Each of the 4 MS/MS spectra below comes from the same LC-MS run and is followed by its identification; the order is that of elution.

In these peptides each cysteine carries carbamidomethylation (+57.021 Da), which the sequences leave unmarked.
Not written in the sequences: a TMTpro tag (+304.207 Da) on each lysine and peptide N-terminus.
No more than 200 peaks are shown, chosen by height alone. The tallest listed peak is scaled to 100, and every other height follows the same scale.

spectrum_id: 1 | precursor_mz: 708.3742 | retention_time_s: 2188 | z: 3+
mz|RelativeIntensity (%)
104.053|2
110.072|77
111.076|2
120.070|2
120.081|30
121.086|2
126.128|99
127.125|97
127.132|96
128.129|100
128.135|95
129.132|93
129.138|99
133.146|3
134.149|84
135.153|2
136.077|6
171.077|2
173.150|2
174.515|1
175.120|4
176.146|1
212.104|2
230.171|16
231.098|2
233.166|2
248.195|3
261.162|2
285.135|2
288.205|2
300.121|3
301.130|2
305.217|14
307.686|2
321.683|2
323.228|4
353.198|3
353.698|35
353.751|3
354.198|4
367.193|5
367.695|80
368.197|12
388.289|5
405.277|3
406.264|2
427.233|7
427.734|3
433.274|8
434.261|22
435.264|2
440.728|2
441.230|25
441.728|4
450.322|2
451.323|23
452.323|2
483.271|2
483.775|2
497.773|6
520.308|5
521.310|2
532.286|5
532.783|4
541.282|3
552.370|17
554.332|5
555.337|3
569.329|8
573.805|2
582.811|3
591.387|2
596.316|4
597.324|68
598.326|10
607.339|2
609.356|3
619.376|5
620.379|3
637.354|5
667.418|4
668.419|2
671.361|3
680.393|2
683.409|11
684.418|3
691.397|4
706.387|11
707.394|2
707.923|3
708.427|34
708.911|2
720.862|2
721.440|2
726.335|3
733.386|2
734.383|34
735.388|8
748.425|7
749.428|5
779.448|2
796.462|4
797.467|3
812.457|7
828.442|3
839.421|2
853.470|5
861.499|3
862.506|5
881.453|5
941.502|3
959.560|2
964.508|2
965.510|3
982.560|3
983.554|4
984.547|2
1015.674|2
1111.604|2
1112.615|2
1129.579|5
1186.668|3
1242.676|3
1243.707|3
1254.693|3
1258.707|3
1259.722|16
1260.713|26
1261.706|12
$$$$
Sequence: EYHFISTEEMTK
Probability: 0.99
Not ruled out: none close
Molecular formula: C83[13C]14H149N17[15N]4O29S; Observed mass: 2122.101 Da
Identified fragments: y1 at 451.32; y2 at 552.37; y3 at 683.41; y4 at 812.46; y5 at 941.50; y7 at 1129.58; y8 at 1242.68; b1 at 434.26; b2 at 597.32; b3 at 734.38; b3^2+ at 367.70; b4 at 881.45; b4^2+ at 441.23; b5^2+ at 497.77; b9^2+ at 720.86; b6-18^2+ at 532.29; b7-18^2+ at 582.81; a1 at 406.26; a2 at 569.33; a3 at 706.39; int(TE) at 231.10; int(FI-28) at 233.17; int(FI) at 261.16; int(HF) at 285.14; int(YH) at 301.13; imm. M at 104.05; imm. H at 110.07; imm. F at 120.08; imm. Y at 136.08; cleaved tag at 305.22; reporter at 126.13; reporter at 127.13; reporter at 127.13; reporter at 128.13; reporter at 128.14; reporter at 129.13; reporter at 129.14; reporter at 133.15; reporter at 134.15; reporter at 135.15; imm. H iso1 at 111.08; imm. F iso1 at 121.09; b3^2+ iso1 at 368.20; b1 iso1 at 435.26; y1 iso1 at 452.32; b6-18^2+ iso1 at 532.78; b2 iso1 at 598.33; y3 iso1 at 684.42; a3 iso1 at 707.39; b3 iso1 at 735.39

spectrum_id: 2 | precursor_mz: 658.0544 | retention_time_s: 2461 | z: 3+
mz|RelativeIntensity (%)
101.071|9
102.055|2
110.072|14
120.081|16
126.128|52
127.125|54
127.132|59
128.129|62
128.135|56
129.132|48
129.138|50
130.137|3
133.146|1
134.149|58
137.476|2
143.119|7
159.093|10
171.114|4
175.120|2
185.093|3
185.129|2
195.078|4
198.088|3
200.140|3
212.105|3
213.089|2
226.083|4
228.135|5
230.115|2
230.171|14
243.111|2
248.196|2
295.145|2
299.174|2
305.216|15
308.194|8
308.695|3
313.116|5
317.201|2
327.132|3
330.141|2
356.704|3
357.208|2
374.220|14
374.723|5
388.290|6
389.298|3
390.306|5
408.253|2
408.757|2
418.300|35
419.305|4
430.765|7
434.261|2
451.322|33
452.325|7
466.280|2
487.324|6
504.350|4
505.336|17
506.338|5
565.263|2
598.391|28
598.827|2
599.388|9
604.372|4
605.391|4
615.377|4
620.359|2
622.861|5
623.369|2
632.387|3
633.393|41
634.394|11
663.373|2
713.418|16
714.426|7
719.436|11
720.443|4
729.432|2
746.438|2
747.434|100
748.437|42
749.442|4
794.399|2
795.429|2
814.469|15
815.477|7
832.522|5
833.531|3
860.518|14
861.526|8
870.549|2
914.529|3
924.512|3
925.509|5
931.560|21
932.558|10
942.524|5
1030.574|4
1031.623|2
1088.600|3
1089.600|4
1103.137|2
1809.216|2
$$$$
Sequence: LSQNIAVQTDFK
Probability: 0.99
Not ruled out: none close
Molecular formula: C76[13C]14H148N18[15N]4O26; Observed mass: 1971.141 Da
Identified fragments: y1 at 451.32; y2 at 598.39; y3 at 713.42; y4 at 814.47; y5 at 942.52; b1 at 418.30; b2 at 505.34; b3 at 633.39; b4 at 747.43; b5 at 860.52; b6 at 931.56; y5-18 at 924.51; b2-18 at 487.32; b3-18 at 615.38; b4-18 at 729.43; b6-17 at 914.53; a1 at 390.31; a3 at 605.39; a4 at 719.44; a5 at 832.52; int(AV-28) at 143.12; int(AV) at 171.11; int(IA) at 185.13; int(NI-28) at 200.14; int(QT-18) at 212.11; int(NI) at 228.14; int(QT) at 230.12; int(QN) at 243.11; int(NIA) at 299.17; int(SQN) at 330.14; imm. Q at 101.07; imm. F at 120.08; cleaved tag at 305.22; reporter at 126.13; reporter at 127.13; reporter at 127.13; reporter at 128.13; reporter at 128.14; reporter at 129.13; reporter at 129.14; reporter at 130.14; reporter at 133.15; reporter at 134.15; b1 iso1 at 419.31; y1 iso1 at 452.33; b2 iso1 at 506.34; b3 iso1 at 634.39; y3 iso1 at 714.43; a4 iso1 at 720.44; b4 iso1 at 748.44; b4 iso2 at 749.44; y4 iso1 at 815.48; a5 iso1 at 833.53; b5 iso1 at 861.53; b6 iso1 at 932.56

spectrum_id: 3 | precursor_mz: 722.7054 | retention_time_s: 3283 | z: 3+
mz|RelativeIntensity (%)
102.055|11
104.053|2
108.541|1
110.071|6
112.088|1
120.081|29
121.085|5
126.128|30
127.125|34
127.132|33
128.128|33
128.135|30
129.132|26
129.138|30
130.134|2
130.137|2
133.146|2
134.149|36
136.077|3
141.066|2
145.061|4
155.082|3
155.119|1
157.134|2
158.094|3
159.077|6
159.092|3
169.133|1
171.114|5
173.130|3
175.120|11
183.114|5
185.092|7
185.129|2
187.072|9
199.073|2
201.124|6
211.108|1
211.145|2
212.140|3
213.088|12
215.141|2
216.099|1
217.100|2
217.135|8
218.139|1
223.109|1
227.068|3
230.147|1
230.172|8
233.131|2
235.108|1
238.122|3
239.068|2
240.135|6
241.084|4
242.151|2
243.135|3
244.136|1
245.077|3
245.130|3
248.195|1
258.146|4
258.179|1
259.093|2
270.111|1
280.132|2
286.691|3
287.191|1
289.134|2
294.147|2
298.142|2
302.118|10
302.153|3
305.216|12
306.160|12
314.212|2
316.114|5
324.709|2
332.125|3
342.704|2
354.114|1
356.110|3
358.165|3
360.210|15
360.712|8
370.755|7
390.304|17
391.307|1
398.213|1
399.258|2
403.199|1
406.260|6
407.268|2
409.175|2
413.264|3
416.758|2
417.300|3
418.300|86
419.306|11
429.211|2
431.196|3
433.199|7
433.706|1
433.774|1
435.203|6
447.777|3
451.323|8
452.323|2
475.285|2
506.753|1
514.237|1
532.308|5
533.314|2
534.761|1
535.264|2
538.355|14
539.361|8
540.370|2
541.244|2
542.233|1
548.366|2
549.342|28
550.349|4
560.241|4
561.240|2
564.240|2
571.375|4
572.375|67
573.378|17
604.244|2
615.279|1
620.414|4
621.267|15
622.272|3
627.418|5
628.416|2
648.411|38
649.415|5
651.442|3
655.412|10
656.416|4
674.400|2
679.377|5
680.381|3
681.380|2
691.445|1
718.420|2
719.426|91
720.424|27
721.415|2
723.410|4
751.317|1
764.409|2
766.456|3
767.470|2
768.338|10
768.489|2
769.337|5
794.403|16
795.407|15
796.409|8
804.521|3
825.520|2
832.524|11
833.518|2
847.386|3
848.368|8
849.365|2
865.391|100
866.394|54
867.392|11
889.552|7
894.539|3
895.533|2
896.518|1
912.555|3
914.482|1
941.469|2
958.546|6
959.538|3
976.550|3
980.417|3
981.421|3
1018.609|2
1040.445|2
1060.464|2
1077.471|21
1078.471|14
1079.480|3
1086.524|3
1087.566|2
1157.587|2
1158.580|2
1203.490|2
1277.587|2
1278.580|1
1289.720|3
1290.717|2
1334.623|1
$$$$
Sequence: LPGM[+15.9949]IGSLPDPFGEEMR
Probability: 0.99
Not ruled out: none close
Molecular formula: C89[13C]7H153N21[15N]2O29S2; Observed mass: 2165.094 Da
Identified fragments: y1 at 175.12; y2 at 306.16; y3 at 435.20; y5 at 621.27; y6 at 768.34; y7 at 865.39; y7^2+ at 433.20; y8 at 980.42; y9 at 1077.47; y11 at 1277.59; b1 at 418.30; b3 at 572.38; b7 at 976.55; y1-17 at 158.09; y2-17 at 289.13; y5-17 at 604.24; y6-17 at 751.32; y7-18 at 847.39; y7-17 at 848.37; b4-64 at 655.41; b6-64 at 825.52; b7-64 at 912.56; b7-18 at 958.55; a1 at 390.30; int(GS) at 145.06; int(PG) at 155.08; int(GE-28) at 159.08; int(IG) at 171.11; int(SL-28) at 173.13; int(SL-18) at 183.11; int(PD-28) at 185.09; int(GE) at 187.07; int(SL) at 201.12; int(LP) at 211.15; int(PD) at 213.09; int(PF-28) at 217.14; int(IGS-18) at 240.14; int(EE-18) at 241.08; int(PF) at 245.13; int(IGS) at 258.15; int(EE) at 259.09; int(PGM[+15.9949]) at 302.12; int(PFG) at 302.15; int(GEE) at 316.11; int(PFGE) at 431.20; int(PFGEE) at 560.24; imm. E at 102.06; imm. M at 104.05; imm. R-17 at 112.09; imm. F at 120.08; cleaved tag at 305.22; reporter at 126.13; reporter at 127.13; reporter at 127.13; reporter at 128.13; reporter at 128.14; reporter at 129.13; reporter at 129.14; reporter at 130.13; reporter at 130.14; reporter at 133.15; reporter at 134.15; imm. F iso1 at 121.09; int(PF-28) iso1 at 218.14; a1 iso1 at 391.31; b1 iso1 at 419.31; int(PFGEE) iso1 at 561.24; b3 iso1 at 573.38; y5 iso1 at 622.27; b4-64 iso1 at 656.42; y6 iso1 at 769.34; y7-17 iso1 at 849.37; y7 iso1 at 866.39; y7 iso2 at 867.39; y8 iso1 at 981.42; y9 iso1 at 1078.47; y9 iso2 at 1079.48; y11 iso1 at 1278.58

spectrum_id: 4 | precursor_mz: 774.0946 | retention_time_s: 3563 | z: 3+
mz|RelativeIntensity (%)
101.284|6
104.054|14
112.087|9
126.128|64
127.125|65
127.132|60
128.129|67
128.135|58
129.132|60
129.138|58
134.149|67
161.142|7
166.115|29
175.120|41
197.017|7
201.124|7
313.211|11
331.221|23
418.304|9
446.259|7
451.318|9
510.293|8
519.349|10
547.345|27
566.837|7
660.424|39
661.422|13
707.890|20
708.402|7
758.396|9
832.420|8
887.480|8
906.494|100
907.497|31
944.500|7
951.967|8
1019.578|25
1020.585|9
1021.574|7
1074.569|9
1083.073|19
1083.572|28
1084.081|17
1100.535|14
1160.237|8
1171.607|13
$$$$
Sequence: LELMDIIAENVLSEDRR
Probability: 0.90
Not ruled out: none close
Molecular formula: C93[13C]7H171N25[15N]2O33S; Observed mass: 2319.262 Da
Identified fragments: y1 at 175.12; y2 at 331.22; y2^2+ at 166.12; y12^2+ at 707.89; y15^2+ at 887.48; b1 at 418.30; b2 at 547.35; b3 at 660.42; b5 at 906.49; b6 at 1019.58; y2-18 at 313.21; y9-17 at 1100.54; a2 at 519.35; int(LS) at 201.12; imm. M at 104.05; imm. R-17 at 112.09; reporter at 126.13; reporter at 127.13; reporter at 127.13; reporter at 128.13; reporter at 128.14; reporter at 129.13; reporter at 129.14; reporter at 134.15; b3 iso1 at 661.42; b5 iso1 at 907.50; b6 iso1 at 1020.59

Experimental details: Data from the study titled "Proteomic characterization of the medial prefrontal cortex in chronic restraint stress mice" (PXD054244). Sample organism: Mus musculus. Recorded for this sample: material: medial prefrontal cortex. Digestion of the proteins employed trypsin. The mass spectrometer was Orbitrap Fusion Lumos.